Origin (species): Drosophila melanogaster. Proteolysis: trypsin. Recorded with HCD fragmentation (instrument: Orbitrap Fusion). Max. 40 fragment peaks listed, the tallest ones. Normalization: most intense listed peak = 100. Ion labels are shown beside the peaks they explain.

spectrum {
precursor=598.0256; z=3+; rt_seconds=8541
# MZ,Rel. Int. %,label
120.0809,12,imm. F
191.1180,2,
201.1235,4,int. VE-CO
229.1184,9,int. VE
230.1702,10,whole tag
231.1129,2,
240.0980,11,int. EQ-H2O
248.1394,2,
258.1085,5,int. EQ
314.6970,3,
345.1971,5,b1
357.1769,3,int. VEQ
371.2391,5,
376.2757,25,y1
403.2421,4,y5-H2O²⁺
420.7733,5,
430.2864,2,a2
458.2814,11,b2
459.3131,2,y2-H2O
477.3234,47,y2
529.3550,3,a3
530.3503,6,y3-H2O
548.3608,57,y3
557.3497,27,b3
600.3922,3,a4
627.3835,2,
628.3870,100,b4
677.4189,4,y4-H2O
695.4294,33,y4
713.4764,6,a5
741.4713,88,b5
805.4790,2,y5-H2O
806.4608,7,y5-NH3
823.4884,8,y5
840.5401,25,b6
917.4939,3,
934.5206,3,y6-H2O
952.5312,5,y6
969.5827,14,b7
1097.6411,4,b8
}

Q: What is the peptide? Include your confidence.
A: [TMT6plex]-DLVAIVEQFATK[TMT6plex], 99%